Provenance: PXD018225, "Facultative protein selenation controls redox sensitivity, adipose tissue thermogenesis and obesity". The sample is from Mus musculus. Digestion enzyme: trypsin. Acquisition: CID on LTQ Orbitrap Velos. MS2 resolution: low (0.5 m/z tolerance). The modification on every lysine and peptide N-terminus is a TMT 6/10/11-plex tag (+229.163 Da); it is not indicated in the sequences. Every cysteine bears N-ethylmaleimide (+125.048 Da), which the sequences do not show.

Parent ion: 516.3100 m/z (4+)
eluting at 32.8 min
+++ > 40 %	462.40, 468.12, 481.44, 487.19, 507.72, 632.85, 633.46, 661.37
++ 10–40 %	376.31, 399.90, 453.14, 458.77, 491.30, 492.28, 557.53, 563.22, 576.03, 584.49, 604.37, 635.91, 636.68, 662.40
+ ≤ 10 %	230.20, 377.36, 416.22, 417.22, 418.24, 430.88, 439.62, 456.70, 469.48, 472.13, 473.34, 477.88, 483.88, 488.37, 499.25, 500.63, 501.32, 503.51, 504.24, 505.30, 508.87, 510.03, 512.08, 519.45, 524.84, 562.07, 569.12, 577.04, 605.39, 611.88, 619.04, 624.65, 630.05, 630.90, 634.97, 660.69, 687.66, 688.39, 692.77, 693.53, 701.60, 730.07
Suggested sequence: KTFMALNHGLDK
Est. probability: 99%
Elemental formula: C85[13C]12H159N20[15N]3O23S
Precursor mass error: +4.6 ppm
Share of listed intensity explained: 50%
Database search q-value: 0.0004
Source protein: Stromal interaction molecule 1 (Stim1, P70302)
Location: 581-592
Organism: Mus musculus
Neutral mass: 2061.211 Da
Assigned peaks: {"376.31": "y1", "377.36": "y1 isotope", "399.90": "y5 2+", "468.12": "b8 3+", "487.19": "b9 3+", "491.30": "y2", "492.28": "y2 isotope", "563.22": "b11 3+", "576.03": "b6 2+", "604.37": "y3", "605.39": "y3 isotope", "632.85": "b7 2+", "661.37": "y4", "662.40": "y4 isotope"}